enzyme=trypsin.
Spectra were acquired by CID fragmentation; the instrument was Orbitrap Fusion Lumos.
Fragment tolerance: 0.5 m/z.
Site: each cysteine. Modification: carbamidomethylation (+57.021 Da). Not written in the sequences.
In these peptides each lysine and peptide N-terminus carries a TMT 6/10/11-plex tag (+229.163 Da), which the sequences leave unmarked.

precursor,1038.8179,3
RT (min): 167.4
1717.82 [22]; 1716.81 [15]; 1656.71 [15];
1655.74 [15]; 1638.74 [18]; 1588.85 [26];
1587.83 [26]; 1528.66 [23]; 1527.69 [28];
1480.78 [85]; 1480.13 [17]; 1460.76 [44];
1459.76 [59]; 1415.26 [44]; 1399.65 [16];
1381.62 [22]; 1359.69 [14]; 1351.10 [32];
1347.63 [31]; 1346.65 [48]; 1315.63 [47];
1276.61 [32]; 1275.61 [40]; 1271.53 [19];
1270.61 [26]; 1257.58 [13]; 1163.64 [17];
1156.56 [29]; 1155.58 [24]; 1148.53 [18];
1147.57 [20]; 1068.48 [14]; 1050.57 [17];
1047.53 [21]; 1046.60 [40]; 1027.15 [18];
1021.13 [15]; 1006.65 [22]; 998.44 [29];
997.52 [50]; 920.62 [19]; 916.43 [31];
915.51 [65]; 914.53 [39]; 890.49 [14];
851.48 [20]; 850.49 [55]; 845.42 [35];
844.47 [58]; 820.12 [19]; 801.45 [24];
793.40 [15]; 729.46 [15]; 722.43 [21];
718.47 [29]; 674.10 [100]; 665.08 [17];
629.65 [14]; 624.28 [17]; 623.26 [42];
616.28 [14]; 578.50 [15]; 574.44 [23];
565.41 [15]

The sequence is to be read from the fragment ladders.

Precursor m/z 1038.8179, charge 3+, neutral mass 3113.432 Da.

y-ion series, C-terminus onward, starting at 19.018 (water plus a proton):
y ion 623.26: +604.24 = an unresolved gap
y ion 722.43: +99.17 = V
y ion 793.40: +70.97 = A
y ion 850.49: +57.09 = G
y ion 997.52: +147.03 = F
y ion 1068.48: +70.96 = A
y ion 1155.58: +87.10 = S
y ion 1270.61: +115.03 = D
y ion 1527.69: +257.08 = possibly A + W, or C(+57.02) + P, or E + Q, or R + T (order not shown)
y ion 1655.74: +128.05 = Q
Last y ion to whole peptide (MH+): 1458.70 = an unresolved gap

The b series goes from the N-terminus, and its starting value is a proton (1.007):
b ion 616.28: +615.27 = an unresolved gap
b ion 729.46: +113.18 = L/I
b ion 844.47: +115.01 = D
b ion 915.51: +71.04 = A
b ion 1046.60: +131.09 = M
b ion 1147.57: +100.97 = T
b ion 1275.61: +128.04 = Q
b ion 1346.65: +71.04 = A
b ion 1459.76: +113.11 = L/I
b ion 1587.83: +128.07 = Q
b ion 1716.81: +128.98 = E

Between the cleavages of b 1716.81 and y 1270.61, by the precursor mass: 128.03 = Q

These singly charged ions give only part of the sequence: [615.27 Da]LDAMTQALQEQDSAFGAV[604.24 Da]. L is written for L/I.

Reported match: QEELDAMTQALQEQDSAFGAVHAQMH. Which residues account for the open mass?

Gap 615.27 -> [+229.1629]-QEE (615.307)
Gap 604.24 -> HAQMH (604.254)
Total: 3113.439 Da calculated, 3113.432 Da from the precursor.

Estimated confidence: 99%
Assigned peaks: b6 = 915.51, b11 = 1459.76, b5 = 844.47, y8 = 850.49, y9 = 997.52, b10 = 1346.65, b11 isotope = 1460.76, y5 = 623.26, b7 = 1046.60, b9 = 1275.61, b5 isotope = 845.42, b9 isotope = 1276.61, b23²⁺ = 1351.10, b10 isotope = 1347.63, b6 isotope = 916.43, y9 isotope = 998.44, y14 = 1527.69, y12 = 1270.61, b12 isotope = 1588.85, b12 = 1587.83, y11 = 1155.58, b8²⁺ = 574.44, y14 isotope = 1528.66, y13-NH3 = 1381.62, y6 = 722.43, b7 isotope = 1047.53, y8 isotope = 851.48, b8 = 1147.57, y17²⁺ = 920.62, y12 isotope = 1271.53, b8 isotope = 1148.53, y15-NH3 = 1638.74, b25²⁺ = 1480.13, y10-H2O or b17-H2O²⁺ = 1050.57, y5 isotope = 624.28, b13 = 1716.81, y11²⁺ = 578.50, y15 = 1655.74, y15 isotope = 1656.71, b4 = 729.46, y7 = 793.40, y10 = 1068.48, b3 = 616.28, b9-H2O = 1257.58